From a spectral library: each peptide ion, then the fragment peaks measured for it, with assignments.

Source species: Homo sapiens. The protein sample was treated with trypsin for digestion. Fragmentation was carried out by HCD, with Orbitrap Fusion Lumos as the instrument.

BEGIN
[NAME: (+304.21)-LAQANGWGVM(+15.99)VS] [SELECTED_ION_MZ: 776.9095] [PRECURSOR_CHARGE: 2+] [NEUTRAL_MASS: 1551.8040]
[110.071,8]
[155.118,5]
[159.092,20] "Imm-W"
[166.086,5]
[178.409,100]
[219.116,28]
[230.170,9]
[233.180,5]
[244.108,5]
[247.111,22]
[288.155,5] "y3-CH4SO"
[304.133,22] "internal GVM(+15.99)"
[305.215,7] "whole tag"
[323.225,8]
[352.154,11] "y3"
[390.304,6] "a1"
[418.299,25] "b1"
[430.252,16]
[451.321,10]
[489.336,12] "b2"
[500.289,8]
[500.781,17]
[509.294,5]
[514.780,5]
[542.797,14]
[543.290,11]
[551.803,30]
[617.395,21] "b3"
[678.392,5]
[688.432,20] "b4"
[802.475,27] "b5"
[841.487,5] "b6-H2O"
[859.496,42] "b6"
[956.515,6]
[973.539,15]
[1017.580,16] "a7"
[1045.575,15] "b7"
[1085.570,12] "b8-NH3"
[1102.597,25] "b8"
[1201.663,9] "b9"
END
P(correct): 99%

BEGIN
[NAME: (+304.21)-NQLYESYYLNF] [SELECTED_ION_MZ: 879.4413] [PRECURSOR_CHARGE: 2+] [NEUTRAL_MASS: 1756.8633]
[120.081,15] "Imm-F"
[136.076,100] "Imm-Y"
[178.404,18]
[178.411,41]
[221.092,6]
[223.107,5]
[228.134,12] "internal LN"
[230.170,7]
[246.076,12]
[249.160,11] "internal LY-CO"
[263.102,13] "y2-NH3"
[277.154,5] "internal LY"
[280.129,12] "y2"
[293.113,8] "internal YE"
[299.139,5]
[305.214,10] "whole tag"
[330.704,16]
[362.134,20]
[392.182,5]
[412.235,25]
[419.257,10] "b1"
[451.320,20]
[476.757,7]
[511.267,8]
[547.316,32] "b2"
[632.406,5] "a3"
[660.401,96] "b3"
[782.403,6]
[823.464,33] "b4"
[861.516,33]
[952.506,31] "b5"
[986.491,7]
[987.493,7]
[1021.528,59] "b6-H2O"
[1039.538,46] "b6"
[1174.607,14] "a7"
[1184.591,24] "b7-H2O"
[1202.601,23] "b7"
[1337.666,6] "a8"
[1365.665,16] "b8"
END
P(correct): 99%

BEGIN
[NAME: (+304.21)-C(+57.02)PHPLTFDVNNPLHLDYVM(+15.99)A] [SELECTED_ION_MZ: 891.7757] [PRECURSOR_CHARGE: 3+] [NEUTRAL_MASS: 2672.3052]
[110.071,38] "Imm-H"
[173.092,18] "y2-CH4SO"
[178.405,38]
[178.412,29]
[183.149,24]
[207.124,11]
[237.090,33] "y2"
[336.185,91]
[350.182,80] "b3++"
[366.177,15] "internal HLD"
[398.709,13] "b4++"
[441.253,29]
[455.251,26] "b5++"
[465.246,59] "b1"
[496.769,27] "b6-H2O++"
[505.774,10] "b6++"
[574.287,13] "internal PLTFD"
[576.314,13] "internal PLHLD"
[636.822,58] "b8++"
[649.667,9]
[650.002,19]
[671.362,31] "a3"
[686.356,15] "b9++"
[699.357,100] "b3"
[720.030,9]
[725.705,22]
[726.039,60]
[739.378,11] "internal PLHLDY"
[743.378,22] "b10++"
[771.061,12]
[780.393,14]
[800.399,57] "b11++"
[848.926,11] "b12++"
[849.427,15] "b12++ 13C"
[864.391,11] "y7"
[905.467,12] "b13++"
[905.969,21] "b13++ 13C"
[1088.552,18]
[1477.747,10]
[1599.784,10] "b11"
END
P(correct): 99%

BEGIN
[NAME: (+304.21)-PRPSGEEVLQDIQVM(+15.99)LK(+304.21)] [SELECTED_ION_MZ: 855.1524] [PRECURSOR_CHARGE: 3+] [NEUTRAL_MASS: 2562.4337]
[110.071,5]
[120.081,5]
[136.076,7]
[178.405,53]
[178.412,54]
[230.170,12]
[305.214,11] "whole tag"
[323.225,10]
[357.176,5] "internal LQD"
[418.298,5]
[420.241,5]
[451.320,42] "y1"
[529.283,12] "b7++"
[564.404,29] "y2"
[578.818,18] "b8++"
[635.359,11] "b9++"
[647.441,21] "y3-CH4SO"
[699.389,16] "b10++"
[711.439,20] "y3"
[746.509,13] "y4-CH4SO"
[756.902,100] "b11++"
[799.448,8]
[810.507,16] "y4"
[813.445,18] "b12++"
[821.960,6]
[857.541,4]
[874.567,9] "y5-CH4SO"
[877.473,26] "b13++"
[927.007,8] "b14++"
[938.564,8] "y5"
[1057.558,7] "b7"
[1156.627,10] "b8"
[1205.164,5]
[1241.717,6] "a9"
[1269.712,14] "b9"
[1397.765,7] "b10"
[1512.797,27] "b11"
[1625.881,8] "b12"
[1753.942,5] "b13"
[1821.843,5]
END
P(correct): 99%